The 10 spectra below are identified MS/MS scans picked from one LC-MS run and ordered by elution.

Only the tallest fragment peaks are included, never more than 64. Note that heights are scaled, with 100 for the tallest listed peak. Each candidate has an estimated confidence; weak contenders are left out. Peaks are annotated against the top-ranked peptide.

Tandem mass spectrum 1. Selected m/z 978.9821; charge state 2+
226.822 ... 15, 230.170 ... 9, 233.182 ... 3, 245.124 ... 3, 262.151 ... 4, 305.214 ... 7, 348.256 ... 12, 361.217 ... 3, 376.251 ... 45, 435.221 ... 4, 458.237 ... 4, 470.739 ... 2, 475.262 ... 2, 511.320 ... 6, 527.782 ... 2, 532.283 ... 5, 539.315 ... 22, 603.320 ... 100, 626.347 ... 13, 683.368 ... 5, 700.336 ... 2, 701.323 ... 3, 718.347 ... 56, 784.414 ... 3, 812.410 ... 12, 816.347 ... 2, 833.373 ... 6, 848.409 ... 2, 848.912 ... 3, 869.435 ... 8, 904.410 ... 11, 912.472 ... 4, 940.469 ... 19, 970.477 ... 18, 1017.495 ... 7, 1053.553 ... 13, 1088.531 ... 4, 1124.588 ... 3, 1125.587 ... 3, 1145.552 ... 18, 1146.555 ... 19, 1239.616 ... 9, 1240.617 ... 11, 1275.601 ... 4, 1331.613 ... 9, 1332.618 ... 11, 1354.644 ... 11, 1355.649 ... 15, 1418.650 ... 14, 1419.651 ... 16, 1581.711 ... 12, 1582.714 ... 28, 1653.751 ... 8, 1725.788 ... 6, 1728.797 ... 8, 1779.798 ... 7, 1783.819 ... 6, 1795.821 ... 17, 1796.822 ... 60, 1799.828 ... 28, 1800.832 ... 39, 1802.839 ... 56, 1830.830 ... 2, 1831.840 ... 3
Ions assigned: {"y6": 603.320, "y7": 718.347, "b1": 376.251, "b2": 539.315, "b7": 940.469, "y12 isotope": 1146.555, "precursor-NH3++": 970.477, "y12": 1145.552, "y15 isotope": 1419.651, "b11 isotope": 1355.649, "y15": 1418.650, "b3": 626.347, "b8": 1053.553, "y16": 1581.711, "b5": 812.410, "a1": 348.256, "b11": 1354.644, "y14 isotope": 1332.618, "y9": 904.410, "b10 isotope": 1240.617, "y14": 1331.613, "b10": 1239.616, "b6": 869.435, "cleaved tag": 305.214, "y10": 1017.495, "y8": 833.373, "a2": 511.320, "y5": 532.283, "b4": 683.368, "a7": 912.472, "y2": 262.151, "y4-NH3": 458.237, "y11": 1088.531, "a5": 784.414, "y3": 361.217, "y7-NH3": 701.323, "b9 isotope": 1125.587, "y2-NH3": 245.124, "b9": 1124.588, "y8-NH3": 816.347, "y4": 475.262, "y7-H2O": 700.336}
Putative peptide: (+304.21)-AYSGEGAIADDAGNVSR
Probability: 99%
Alternatives: none
Modified residues: a TMTpro tag on the N-terminus; Chemical formula: C75[13C]7H130N22[15N]2O31; Intensity explained: 64%

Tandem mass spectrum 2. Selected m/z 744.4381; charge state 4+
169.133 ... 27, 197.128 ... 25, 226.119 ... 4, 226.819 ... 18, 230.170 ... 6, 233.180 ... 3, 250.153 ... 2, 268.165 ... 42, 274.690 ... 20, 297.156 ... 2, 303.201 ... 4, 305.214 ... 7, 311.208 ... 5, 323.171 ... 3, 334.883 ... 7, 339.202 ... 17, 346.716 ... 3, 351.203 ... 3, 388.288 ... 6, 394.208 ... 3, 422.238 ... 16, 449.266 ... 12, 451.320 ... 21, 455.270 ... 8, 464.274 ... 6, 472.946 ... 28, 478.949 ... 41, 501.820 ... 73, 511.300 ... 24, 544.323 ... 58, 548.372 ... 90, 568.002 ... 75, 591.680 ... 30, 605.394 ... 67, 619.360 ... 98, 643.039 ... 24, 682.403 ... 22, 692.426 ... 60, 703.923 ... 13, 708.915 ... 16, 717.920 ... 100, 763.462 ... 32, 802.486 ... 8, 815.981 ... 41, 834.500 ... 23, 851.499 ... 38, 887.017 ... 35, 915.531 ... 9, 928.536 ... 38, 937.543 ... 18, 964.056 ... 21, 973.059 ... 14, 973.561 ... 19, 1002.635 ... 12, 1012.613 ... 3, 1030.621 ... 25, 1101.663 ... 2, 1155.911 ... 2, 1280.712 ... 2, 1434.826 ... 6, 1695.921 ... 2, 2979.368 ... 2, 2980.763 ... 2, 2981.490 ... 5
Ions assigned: {"b8++": 717.920, "y2": 548.372, "b11+++": 568.002, "b4++": 501.820, "y3": 605.394, "y4": 692.426, "b10+++": 544.323, "APV internal": 268.165, "b10++": 815.981, "b8+++": 478.949, "b11++": 851.499, "b13-H2O++": 928.536, "b12++": 887.017, "y5": 763.462, "b12+++": 591.680, "PV-CO internal": 169.133, "PV internal": 197.128, "y8": 1030.621, "b9+++": 511.300, "y6": 834.500, "b7++": 682.403, "y1": 451.320, "b14-H2O++": 964.056, "y2++": 274.690, "b14++ isotope": 973.561, "b13++": 937.543, "APVA internal": 339.202, "b8-H2O++": 708.915, "b14++": 973.059, "b4": 1002.635, "b7+++": 455.270, "cleaved tag": 305.214, "b4+++": 334.883, "b8": 1434.826, "y3++": 303.201, "y8-H2O": 1012.613, "y4++": 346.716, "b2++": 250.153, "y9": 1101.663}
Putative peptide: (+304.21)-GHAK(+304.21)PYTAPVAATAPVAASGPK(+304.21)
Probability: 99%
Alternatives: none
Modified residues: a TMTpro tag on the N-terminus, a TMTpro tag on K4 and a TMTpro tag on K22; Chemical formula: C117[13C]21H223N29[15N]6O36; Intensity explained: 80%

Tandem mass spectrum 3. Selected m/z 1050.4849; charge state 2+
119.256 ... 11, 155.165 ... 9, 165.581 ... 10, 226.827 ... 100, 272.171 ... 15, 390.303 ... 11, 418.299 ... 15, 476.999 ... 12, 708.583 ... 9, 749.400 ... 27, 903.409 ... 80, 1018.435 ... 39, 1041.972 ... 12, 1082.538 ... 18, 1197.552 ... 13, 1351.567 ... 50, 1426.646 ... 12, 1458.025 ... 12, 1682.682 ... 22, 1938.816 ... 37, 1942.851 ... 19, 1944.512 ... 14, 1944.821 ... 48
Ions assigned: {"y8": 903.409, "y12": 1351.567, "y9": 1018.435, "b4": 749.400, "y15": 1682.682, "b7": 1082.538, "y2": 272.171, "b1": 418.299, "b8": 1197.552, "precursor-NH3++": 1041.972, "a1": 390.303}
Putative peptide: (+304.21)-LSEDAFDDQC(+57.02)TGANPR
Probability: 90%
Alternatives: none
Modified residues: a TMTpro tag on the N-terminus and carbamidomethylation on C10; Chemical formula: C80[13C]7H135N23[15N]2O33S; Intensity explained: 51%

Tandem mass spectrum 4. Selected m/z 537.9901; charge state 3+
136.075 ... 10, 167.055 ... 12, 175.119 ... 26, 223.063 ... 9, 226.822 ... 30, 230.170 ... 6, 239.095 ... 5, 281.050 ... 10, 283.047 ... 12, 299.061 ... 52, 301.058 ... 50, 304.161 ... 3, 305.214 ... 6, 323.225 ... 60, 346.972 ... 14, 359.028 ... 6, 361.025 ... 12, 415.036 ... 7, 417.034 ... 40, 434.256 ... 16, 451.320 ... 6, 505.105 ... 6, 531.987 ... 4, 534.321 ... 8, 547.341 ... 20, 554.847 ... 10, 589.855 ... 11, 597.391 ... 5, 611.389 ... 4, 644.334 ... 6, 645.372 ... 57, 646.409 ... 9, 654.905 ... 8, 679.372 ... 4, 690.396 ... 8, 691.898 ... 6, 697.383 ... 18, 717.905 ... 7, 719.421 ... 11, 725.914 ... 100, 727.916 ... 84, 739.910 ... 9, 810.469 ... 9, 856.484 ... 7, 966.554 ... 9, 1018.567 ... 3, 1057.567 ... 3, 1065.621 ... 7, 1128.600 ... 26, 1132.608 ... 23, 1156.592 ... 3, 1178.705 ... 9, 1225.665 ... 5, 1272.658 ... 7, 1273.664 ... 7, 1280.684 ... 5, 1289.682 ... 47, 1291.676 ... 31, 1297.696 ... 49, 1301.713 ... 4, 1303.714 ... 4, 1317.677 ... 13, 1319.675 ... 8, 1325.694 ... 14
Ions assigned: {"y1": 175.119, "b2": 547.341, "b1": 434.256, "y7++": 589.855, "b7++": 719.421, "b3": 646.409, "y5": 966.554, "y7": 1178.705, "b6++": 654.905, "y6": 1065.621, "cleaved tag": 305.214, "precursor-H2O+++": 531.987, "y2": 304.161}
Putative peptide: (+304.21)-ELVETK(+304.21)ER
Probability: 90%
Alternatives: none
Modified residues: a TMTpro tag on the N-terminus and a TMTpro tag on K6; Chemical formula: C58[13C]14H124N14[15N]4O22; Intensity explained: 13%

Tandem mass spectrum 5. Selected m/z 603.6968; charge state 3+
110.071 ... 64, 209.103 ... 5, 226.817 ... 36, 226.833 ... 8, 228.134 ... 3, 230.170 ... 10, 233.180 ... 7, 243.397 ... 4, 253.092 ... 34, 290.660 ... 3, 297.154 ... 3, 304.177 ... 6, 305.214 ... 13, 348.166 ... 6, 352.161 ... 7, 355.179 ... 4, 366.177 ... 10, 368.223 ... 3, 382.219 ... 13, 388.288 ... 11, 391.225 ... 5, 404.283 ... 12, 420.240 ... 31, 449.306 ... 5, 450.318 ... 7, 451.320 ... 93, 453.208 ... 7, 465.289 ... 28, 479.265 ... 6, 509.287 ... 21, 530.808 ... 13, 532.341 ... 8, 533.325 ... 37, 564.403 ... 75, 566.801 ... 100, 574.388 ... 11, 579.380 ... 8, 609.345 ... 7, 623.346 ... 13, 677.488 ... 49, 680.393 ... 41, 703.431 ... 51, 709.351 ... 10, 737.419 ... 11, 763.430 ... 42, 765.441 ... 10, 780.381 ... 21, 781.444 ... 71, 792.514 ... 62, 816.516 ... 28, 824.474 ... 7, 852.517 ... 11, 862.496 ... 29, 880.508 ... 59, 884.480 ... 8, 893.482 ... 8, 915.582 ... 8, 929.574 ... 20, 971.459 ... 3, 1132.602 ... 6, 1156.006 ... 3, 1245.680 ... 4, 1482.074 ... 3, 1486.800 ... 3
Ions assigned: {"b7++": 566.801, "y1": 451.320, "y2": 564.403, "b4": 781.444, "imm(H)": 110.071, "y4": 792.514, "b5": 880.508, "y3": 677.488, "b4-H2O": 763.430, "b3": 680.393, "b2": 533.325, "HD internal": 253.092, "b1": 420.240, "b5-H2O": 862.496, "y5++": 465.289, "b6++": 509.287, "y5": 929.574, "cleaved tag": 305.214, "b8++": 623.346, "a5": 852.517, "HDI internal": 366.177, "VHD internal": 352.161, "TVHD internal": 453.208, "b7": 1132.602, "b8": 1245.680}
Putative peptide: (+304.21)-DIFTVHDILK(+304.21)
Probability: 99%
Alternatives: none
Modified residues: a TMTpro tag on the N-terminus and a TMTpro tag on K10; Chemical formula: C72[13C]14H139N15[15N]4O22; Intensity explained: 71%

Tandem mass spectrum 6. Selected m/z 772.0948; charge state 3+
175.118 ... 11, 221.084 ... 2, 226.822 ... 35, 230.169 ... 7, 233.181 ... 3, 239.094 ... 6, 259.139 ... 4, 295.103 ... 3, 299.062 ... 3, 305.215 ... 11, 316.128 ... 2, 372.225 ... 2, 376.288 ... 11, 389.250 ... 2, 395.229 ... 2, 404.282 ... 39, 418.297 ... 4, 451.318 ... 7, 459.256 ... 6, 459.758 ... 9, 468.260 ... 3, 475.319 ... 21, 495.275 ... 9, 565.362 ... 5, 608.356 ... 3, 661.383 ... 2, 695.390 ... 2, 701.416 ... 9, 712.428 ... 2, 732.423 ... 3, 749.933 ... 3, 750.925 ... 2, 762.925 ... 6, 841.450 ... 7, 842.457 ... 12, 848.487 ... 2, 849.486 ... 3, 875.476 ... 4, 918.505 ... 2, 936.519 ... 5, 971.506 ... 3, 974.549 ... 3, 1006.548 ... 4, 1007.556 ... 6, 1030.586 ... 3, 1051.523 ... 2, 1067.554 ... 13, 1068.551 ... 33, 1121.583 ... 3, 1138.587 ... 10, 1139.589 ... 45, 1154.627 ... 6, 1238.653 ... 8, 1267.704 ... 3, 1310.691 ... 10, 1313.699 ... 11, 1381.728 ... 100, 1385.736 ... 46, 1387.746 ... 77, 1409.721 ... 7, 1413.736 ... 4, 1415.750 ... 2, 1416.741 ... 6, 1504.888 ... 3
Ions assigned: {"cleaved tag": 305.215, "y1": 451.318, "y2": 565.362, "b1": 418.297, "b4": 732.423, "b6": 974.549, "y7": 1030.586, "b3": 661.383, "y4++": 395.229}
Putative peptide: (+304.21)-LENAIEFYGAISHNK(+304.21)
Probability: 90%
Alternatives: none
Modified residues: a TMTpro tag on the N-terminus and a TMTpro tag on K15; Chemical formula: C93[13C]14H166N22[15N]4O30; Intensity explained: 6%
Apparently also in the isolation window: (+304.21)-VAPEFSAFLTR (2+), giving y1 175.118, y3 389.250, b2 475.319, b4 701.416, y7 841.450, b5 848.487, b7 1006.548, y9 1067.554, y10 1138.587

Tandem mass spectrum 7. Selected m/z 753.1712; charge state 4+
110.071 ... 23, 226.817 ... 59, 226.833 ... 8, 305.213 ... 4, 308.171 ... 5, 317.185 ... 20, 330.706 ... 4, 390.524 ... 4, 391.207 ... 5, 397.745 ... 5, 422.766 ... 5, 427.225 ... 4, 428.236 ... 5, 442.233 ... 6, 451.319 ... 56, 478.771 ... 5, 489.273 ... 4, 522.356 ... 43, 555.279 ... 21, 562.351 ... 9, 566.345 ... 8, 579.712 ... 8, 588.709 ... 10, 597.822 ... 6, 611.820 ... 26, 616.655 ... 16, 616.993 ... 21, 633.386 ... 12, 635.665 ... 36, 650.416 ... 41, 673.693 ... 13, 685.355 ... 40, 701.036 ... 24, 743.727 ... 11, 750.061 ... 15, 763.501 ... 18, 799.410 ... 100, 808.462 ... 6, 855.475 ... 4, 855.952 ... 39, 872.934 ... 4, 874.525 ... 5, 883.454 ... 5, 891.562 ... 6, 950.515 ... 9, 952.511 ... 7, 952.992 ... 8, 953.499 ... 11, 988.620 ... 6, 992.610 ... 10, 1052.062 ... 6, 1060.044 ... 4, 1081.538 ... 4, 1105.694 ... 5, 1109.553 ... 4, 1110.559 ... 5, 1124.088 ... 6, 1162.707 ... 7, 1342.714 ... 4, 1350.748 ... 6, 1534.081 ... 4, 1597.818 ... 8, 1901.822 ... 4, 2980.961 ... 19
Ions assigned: {"b11++": 799.410, "y1": 451.319, "y2": 522.356, "y3": 650.416, "b9++": 685.355, "b12++": 855.952, "b14+++": 635.665, "b8++": 611.820, "imm(H)": 110.071, "b7++": 555.279, "b13+++ isotope": 616.993, "b3++": 317.185, "y4": 763.501, "b13+++": 616.655, "y3-NH3": 633.386, "b14++ isotope": 953.499, "y6": 992.610, "b11": 1597.818, "b14++": 952.992, "y8": 1162.707, "b17++": 1124.088, "b5++": 442.233, "y5": 891.562, "y5-NH3": 874.525, "b5": 883.454, "LHG internal": 308.171, "b7 isotope": 1110.559, "y7": 1105.694, "cleaved tag": 305.213, "b16++": 1060.044, "b7": 1109.553, "LFLD internal": 489.273}
Putative peptide: (+304.21)-RGDYSPELFLDLHGLTQLQAK(+304.21)
Probability: 99%
Alternatives: none
Modified residues: a TMTpro tag on the N-terminus and a TMTpro tag on K21; Chemical formula: C124[13C]14H219N31[15N]4O39; Intensity explained: 68%

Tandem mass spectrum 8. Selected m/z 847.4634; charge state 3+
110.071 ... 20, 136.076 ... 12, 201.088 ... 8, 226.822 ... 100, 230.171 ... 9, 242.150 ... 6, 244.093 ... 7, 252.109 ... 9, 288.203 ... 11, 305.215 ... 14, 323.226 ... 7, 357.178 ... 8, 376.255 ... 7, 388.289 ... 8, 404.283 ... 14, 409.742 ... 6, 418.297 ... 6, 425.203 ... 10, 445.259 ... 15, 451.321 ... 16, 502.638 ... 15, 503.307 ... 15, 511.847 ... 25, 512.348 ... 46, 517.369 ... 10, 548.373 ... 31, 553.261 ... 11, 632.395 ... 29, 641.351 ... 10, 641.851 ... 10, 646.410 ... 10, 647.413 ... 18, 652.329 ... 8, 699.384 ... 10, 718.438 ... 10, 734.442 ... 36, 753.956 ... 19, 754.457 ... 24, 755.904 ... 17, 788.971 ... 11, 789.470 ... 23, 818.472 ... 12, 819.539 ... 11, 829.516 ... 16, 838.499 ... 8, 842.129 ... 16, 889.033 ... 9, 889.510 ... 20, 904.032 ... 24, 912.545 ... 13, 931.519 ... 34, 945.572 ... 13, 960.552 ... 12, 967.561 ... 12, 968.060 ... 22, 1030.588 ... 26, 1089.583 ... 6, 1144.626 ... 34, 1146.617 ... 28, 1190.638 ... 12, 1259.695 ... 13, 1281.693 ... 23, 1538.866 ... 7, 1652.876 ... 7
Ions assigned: {"y10": 1144.626, "y8": 931.519, "b3": 632.395, "b8": 1146.617, "y9": 1030.588, "y11": 1281.693, "imm(H)": 110.071, "b5": 889.510, "b11++": 755.904, "b1": 404.283, "cleaved tag": 305.215, "b9": 1259.695, "b4": 818.472, "b6": 960.552, "y2": 288.203, "y11++ isotope": 641.851, "b2": 517.369, "y11++": 641.351, "QVE internal": 357.178, "b7": 1089.583}
Putative peptide: (+304.21)-VLDWAAEGLHNVSISQVELR
Probability: 99%
Alternatives: none
Modified residues: a TMTpro tag on the N-terminus; Chemical formula: C107[13C]7H183N29[15N]2O34; Intensity explained: 33%

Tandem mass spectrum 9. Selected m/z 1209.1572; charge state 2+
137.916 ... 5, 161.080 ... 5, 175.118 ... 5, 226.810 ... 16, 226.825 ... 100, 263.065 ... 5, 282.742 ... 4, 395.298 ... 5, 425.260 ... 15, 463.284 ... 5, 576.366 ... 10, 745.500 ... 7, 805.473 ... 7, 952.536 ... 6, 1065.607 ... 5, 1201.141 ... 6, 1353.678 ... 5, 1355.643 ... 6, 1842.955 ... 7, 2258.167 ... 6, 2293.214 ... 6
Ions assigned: {"y3": 425.260, "b3": 576.366, "b6": 805.473, "b7": 952.536, "b2": 463.284, "y1": 175.118}
Putative peptide: (+304.21)-TGISAAFLGNTAEQVIDHLR
Probability: 90%
Alternatives: none
Modified residues: a TMTpro tag on the N-terminus; Chemical formula: C100[13C]7H174N28[15N]2O33; Intensity explained: 21%

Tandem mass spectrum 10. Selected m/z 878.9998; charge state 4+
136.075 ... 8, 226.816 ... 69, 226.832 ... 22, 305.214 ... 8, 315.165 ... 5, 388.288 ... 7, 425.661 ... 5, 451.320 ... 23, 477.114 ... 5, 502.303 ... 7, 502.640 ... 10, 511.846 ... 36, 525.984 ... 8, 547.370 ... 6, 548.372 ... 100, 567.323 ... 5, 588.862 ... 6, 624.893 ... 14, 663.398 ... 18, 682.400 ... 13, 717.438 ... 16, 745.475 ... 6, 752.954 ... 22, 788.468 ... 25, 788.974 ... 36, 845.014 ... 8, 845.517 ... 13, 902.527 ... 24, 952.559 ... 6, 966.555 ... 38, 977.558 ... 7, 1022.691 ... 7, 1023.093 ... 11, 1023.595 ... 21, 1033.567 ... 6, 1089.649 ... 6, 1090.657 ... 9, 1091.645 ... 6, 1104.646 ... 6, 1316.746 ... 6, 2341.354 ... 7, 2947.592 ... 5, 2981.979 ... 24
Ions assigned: {"y2": 548.372, "b13++": 966.555, "b10++ isotope": 788.974, "b4++": 511.846, "b10++": 788.468, "b12++": 902.527, "y1": 451.320, "b9++": 752.954, "b14++ isotope": 1023.595, "y3": 663.398, "b8++": 717.438, "b6++": 624.893, "b11++ isotope": 845.517, "b14++": 1023.093, "imm(Y)": 136.075, "b11++": 845.014, "cleaved tag": 305.214, "b4": 1022.691, "y6": 977.558, "b22-H2O": 2947.592, "LSN internal": 315.165}
Putative peptide: (+304.21)-ATLK(+304.21)PEGQAALDQLYSQLSNLDPK(+304.21)
Probability: 99%
Alternatives: none
Modified residues: a TMTpro tag on the N-terminus, a TMTpro tag on K4 and a TMTpro tag on K24; Chemical formula: C138[13C]21H261N33[15N]6O48; Intensity explained: 65%

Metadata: Peptides were produced with trypsin as the protease. These spectra were measured on Orbitrap Fusion Lumos.